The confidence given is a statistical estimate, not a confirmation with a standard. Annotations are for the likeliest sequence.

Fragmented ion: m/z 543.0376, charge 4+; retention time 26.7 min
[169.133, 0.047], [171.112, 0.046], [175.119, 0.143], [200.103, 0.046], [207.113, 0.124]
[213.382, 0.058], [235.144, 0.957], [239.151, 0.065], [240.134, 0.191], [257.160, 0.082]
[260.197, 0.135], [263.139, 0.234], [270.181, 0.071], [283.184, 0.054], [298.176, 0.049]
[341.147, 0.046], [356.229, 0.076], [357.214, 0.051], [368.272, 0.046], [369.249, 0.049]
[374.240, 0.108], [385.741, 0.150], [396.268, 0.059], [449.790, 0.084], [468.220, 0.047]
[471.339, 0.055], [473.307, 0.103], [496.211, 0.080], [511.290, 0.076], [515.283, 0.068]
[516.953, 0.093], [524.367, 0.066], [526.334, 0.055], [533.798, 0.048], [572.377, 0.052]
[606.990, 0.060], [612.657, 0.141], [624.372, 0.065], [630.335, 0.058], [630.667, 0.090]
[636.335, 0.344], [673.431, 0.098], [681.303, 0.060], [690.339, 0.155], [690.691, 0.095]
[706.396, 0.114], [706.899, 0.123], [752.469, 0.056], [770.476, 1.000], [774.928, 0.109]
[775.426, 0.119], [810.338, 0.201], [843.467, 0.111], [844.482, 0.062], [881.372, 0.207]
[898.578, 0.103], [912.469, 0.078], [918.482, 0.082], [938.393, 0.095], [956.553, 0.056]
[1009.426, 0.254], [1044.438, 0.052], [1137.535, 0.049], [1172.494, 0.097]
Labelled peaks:
260.197: y2
374.240: y3
473.307: y4
572.377: y5
673.431: y6
770.476: y7
385.741: y7 2+
898.578: y8
449.790: y8 2+
706.396: y13 2+
774.928: y14 2+
516.953: y14 3+
918.482: y17 2+
612.657: y17 3+
636.335: y18 3+
690.691: y19 3+
263.139: b2
356.229: y3-H2O
357.214: y3-NH3
752.469: y7-H2O
235.144: a2
200.103: int AQ
257.160: int QK
298.176: int PTV
511.290: int PTVVN
624.372: int PTVVNL
706.899: y13 2+ isotope
775.426: y14 2+ isotope
ID: VYAGTEHGQEAQKPTVVNLK
Probability: 99%
Mods: none
Molecular formula: C95H153N27O31
Monoisotopic mass: 2168.1226 Da
Error: -0.6 ppm
Bond coverage: 12 of 19
From protein: Large ribosomal subunit protein uL13 (rplM, A0A1H4MS37)
Position in protein: 129-148
Neutral mass: 2168.121 Da
Residues the ladder does not order: G4-E6, G8-Q12, L19-K20

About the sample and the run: The origin of the sample is Maribacter sp. MAR_2009_72. Recorded for this sample: strain: MAR_2009_72 (DSM 29384); material: cells; medium: HaHa_100V with 0.3 g/L casamino acids; treatment: galactose; dose: 2 g/L; time: harvest at OD600 0.25. Enzyme used for proteolysis: trypsin. Acquired on Q Exactive HF with HCD.